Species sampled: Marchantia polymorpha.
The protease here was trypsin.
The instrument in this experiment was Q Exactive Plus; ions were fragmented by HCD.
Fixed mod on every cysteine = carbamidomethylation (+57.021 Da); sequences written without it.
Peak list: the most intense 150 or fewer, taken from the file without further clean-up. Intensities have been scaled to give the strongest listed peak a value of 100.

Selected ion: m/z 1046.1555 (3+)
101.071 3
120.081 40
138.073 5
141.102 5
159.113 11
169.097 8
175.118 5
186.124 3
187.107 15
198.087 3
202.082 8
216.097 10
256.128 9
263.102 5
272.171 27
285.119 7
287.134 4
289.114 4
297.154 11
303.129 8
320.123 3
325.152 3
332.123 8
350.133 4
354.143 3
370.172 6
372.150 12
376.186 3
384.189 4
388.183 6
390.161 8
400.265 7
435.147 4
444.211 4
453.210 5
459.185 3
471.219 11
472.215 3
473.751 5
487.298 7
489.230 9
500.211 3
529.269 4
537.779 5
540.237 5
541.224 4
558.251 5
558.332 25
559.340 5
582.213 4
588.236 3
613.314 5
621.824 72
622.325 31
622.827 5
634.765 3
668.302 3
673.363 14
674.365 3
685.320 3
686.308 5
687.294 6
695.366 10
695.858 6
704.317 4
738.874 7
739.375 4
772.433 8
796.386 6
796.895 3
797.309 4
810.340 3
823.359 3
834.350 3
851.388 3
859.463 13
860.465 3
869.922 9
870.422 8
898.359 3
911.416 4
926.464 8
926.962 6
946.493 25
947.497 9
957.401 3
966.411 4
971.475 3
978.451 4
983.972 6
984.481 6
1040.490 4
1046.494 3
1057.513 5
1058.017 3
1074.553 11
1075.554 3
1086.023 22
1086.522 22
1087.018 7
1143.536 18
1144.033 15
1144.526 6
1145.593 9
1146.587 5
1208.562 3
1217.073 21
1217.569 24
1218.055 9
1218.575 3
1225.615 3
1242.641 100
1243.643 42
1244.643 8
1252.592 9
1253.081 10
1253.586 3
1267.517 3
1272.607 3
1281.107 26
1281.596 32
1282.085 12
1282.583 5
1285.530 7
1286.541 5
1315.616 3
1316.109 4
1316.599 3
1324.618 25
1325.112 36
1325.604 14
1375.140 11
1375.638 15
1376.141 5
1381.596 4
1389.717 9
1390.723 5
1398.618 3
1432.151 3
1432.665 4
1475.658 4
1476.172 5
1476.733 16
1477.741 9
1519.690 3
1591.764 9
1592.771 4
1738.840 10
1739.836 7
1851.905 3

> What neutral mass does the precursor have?
3135.445 Da, found by subtracting 1.00728 from the m/z and multiplying the difference by 3.

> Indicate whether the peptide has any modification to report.
The answer is no.

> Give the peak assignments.
101.071 immonium Q; 120.081 immonium F; 159.113 a2; 169.097 b2-H2O; 175.118 y1; 187.107 b2; 198.087 int(NT-H2O); 202.082 int(SN); 216.097 int(NT); 256.128 b3-H2O; 263.102 int(FD); 272.171 y2; 285.119 int(SNT-H2O); 287.134 int(AQS); 289.114 int(SSN); 297.154 int(PAQ); 303.129 int(SNT); 320.123 int(FDG); 332.123 int(FDS-H2O); 350.133 int(FDS); 370.172 b4-H2O; 376.186 int(FDI); 384.189 int(PAQS); 388.183 b4; 390.161 int(SSNT); 400.265 y3; 435.147 int(DGFD); 471.219 b5-H2O; 473.751 y9++; 487.298 y4; 489.230 b5; 529.269 y10-NH3++; 537.779 y10++; 558.251 b6-H2O; 558.332 y5; 559.340 y5 iso1; 613.314 y12-NH3++; 621.824 y12++; 622.325 y12++ iso1; 622.827 y12++ iso2; 673.363 y6; 674.365 y6 iso1; 686.308 b8-H2O; 687.294 b8-NH3; 695.366 y13++; 704.317 b8; 738.874 y14++; 739.375 y14++ iso1; 772.433 y7; 796.386 y15++; 796.895 y15++ iso1; 851.388 b9; 859.463 y8; 860.465 y8 iso1; 869.922 y16++; 870.422 y16++ iso1; 926.464 y17++; 926.962 y17++ iso1; 946.493 y9; 947.497 y9 iso1; 966.411 b10; 983.972 y18++; 984.481 y18++ iso1; 1040.490 precursor-NH3+++; 1057.513 y19++; 1058.017 y19++ iso1; 1074.553 y10; 1075.554 y10 iso1; 1086.023 y20++; 1086.522 y20++ iso1; 1087.018 y20++ iso2; 1143.536 y21++; 1144.033 y21++ iso1; 1144.526 y21++ iso2; 1145.593 y11; 1146.587 y11 iso1; 1208.562 y22-NH3++; 1217.073 y22++; 1217.569 y22++ iso1; 1225.615 y12-NH3; 1242.641 y12; 1243.643 y12 iso1; 1244.643 y12 iso2; 1252.592 y23++; 1267.517 b13-H2O; 1281.107 y24++; 1285.530 b13; 1286.541 b13 iso1; 1315.616 y25-H2O++; 1316.109 y25-H2O++ iso1; 1316.599 y25-H2O++ iso2; 1324.618 y25++; 1325.112 y25++ iso1; 1325.604 y25++ iso2; 1375.140 y26++; 1375.638 y26++ iso1; 1376.141 y26++ iso2; 1381.596 b14-NH3; 1389.717 y13; 1390.723 y13 iso1; 1398.618 b14; 1432.151 y27++; 1476.733 y14; 1477.741 y14 iso1; 1591.764 y15; 1592.771 y15 iso1; 1738.840 y16; 1739.836 y16 iso1; 1851.905 y17

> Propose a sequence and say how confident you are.
  VSSNTSGAFDGFDIFDSFPAQSSVDASKPR, very strong, 99%

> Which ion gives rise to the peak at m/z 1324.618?
At m/z 1324.618: y25++, corresponding to the last 25 residues (SGAFDGFDIFDSFPAQSSVDASKPR), charge 2+.